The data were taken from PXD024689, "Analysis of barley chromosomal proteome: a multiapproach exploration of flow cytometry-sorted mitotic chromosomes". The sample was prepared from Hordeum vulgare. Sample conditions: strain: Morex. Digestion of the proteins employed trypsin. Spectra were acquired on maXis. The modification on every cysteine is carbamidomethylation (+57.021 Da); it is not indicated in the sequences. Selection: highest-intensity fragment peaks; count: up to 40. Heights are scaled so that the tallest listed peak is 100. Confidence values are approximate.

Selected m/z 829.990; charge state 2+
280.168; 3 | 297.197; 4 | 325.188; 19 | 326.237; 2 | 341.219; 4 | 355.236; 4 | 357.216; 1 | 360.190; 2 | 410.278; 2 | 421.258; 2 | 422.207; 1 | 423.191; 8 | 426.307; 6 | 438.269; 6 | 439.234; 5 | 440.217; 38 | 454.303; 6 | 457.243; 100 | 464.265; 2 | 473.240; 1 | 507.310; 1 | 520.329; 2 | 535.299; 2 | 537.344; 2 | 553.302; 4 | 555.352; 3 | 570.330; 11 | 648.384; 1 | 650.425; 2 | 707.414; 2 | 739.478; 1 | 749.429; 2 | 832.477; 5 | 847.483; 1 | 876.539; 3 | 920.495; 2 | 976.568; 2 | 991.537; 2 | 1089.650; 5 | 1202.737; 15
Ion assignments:
360.19 y3
457.24 y4
570.33 y5
920.50 y9
991.54 y10
355.24 b4
454.30 b5
555.35 b6
739.48 b8
876.54 b9
1089.65 b12
1202.74 b13
707.41 b15^2+
439.23 y4-18
440.22 y4-17
553.30 y5-17
537.34 b6-18
650.43 b7-18
426.31 a5
325.19 IPN internal
341.22 LAGV internal
Peptide: LLAGVTIAHGGVIPNIN 70%; else LLAGVTIAHGGVLPNIN 30%
Precursor neutral mass: 1657.965 Da